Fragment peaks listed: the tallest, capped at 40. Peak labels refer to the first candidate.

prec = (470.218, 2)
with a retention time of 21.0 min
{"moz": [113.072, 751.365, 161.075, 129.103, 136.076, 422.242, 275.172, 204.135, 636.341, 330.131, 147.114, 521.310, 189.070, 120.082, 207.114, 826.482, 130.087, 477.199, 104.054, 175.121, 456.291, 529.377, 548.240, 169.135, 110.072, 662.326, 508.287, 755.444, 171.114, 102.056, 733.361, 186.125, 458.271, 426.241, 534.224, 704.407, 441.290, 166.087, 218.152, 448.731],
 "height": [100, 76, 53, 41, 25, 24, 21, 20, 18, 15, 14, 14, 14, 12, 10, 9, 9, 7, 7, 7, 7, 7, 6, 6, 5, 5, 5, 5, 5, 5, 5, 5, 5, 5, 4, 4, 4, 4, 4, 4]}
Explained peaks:
y1+ +K	147.114
y2+ +G	204.135
y3+ +A	275.172
y4+ +F	422.242
y5+ +V	521.310
y6+ +D	636.341
y7+ +D	751.365
b2+ +GM	189.070
y1-H2O+	129.103
y1-NH3+	130.087
y2-H2O+	186.125
y7-H2O+	733.361
a2+	161.075
int. DDV	330.131
int. DDVF	477.199
imm(M)	104.054
imm(F)	120.082
Rank 1: GMDDVFAGK
Est. probability: 99%
Could also be: none close
PTMs: none
Share of listed intensity explained: 60%
Bonds covered: 7 of 8
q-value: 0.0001
Precursor neutral mass: 938.421 Da

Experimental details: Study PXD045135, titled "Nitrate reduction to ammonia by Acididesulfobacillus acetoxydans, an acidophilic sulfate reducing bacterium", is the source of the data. The sample was prepared from Acididesulfobacillus acetoxydans. The proteins underwent trypsin digestion. Data were collected with HCD fragmentation on Orbitrap Exploris 480.